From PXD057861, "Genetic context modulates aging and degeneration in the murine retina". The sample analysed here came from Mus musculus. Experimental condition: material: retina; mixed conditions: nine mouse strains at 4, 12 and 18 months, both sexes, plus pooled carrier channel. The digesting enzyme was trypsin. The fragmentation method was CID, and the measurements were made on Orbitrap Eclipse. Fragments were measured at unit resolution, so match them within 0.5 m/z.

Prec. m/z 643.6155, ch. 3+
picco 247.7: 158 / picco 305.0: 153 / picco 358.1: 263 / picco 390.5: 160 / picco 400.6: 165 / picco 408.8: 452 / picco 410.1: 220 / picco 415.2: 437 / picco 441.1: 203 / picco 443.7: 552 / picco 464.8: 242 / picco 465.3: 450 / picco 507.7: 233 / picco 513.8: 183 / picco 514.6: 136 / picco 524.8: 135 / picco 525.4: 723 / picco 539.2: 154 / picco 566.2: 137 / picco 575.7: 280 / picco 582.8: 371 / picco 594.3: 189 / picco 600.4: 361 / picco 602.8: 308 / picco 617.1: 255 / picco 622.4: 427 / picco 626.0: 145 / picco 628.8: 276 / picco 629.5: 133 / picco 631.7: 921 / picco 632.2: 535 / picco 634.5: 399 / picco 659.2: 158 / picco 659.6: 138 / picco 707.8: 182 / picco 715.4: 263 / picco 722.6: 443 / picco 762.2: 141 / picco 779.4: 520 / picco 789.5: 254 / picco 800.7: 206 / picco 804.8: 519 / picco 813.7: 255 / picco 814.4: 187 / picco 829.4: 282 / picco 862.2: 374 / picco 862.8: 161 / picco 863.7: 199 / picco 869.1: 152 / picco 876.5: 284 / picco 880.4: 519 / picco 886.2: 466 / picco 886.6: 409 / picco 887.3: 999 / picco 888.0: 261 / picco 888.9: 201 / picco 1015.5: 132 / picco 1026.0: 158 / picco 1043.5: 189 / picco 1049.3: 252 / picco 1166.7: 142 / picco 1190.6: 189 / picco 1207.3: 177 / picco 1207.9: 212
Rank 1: [TMTpro]-C[Carbamidomethyl]EQGTYGNDC[Carbamidomethyl]HQR (99%)
Mods: a TMTpro tag on the N-terminus, carbamidomethylation on C1 and carbamidomethylation on C10
Formula: C70[13C]7H118N24[15N]2O28S2
Calculated monoisotopic mass: 1927.8226 Da
Mass error: +1.1 ppm
Backbone bonds with an ion: 9 of 12
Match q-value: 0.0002
Protein: Multiple epidermal growth factor-like domains protein 10 (Megf10, Q6DIB5)
Organism: Mus musculus
Order not shown by the fragments: C10-R13
Marked peaks:
mz,ion
525.4,y8++
443.7,y7++
779.4,b4
880.4,b5
886.2,y7
465.3,b1
722.6,b3
415.2,y6++
600.4,y4
829.4,y6
575.7,y9++
715.4,y5
1049.3,y8
1043.5,b6
594.3,b2
869.1,b12-H2O++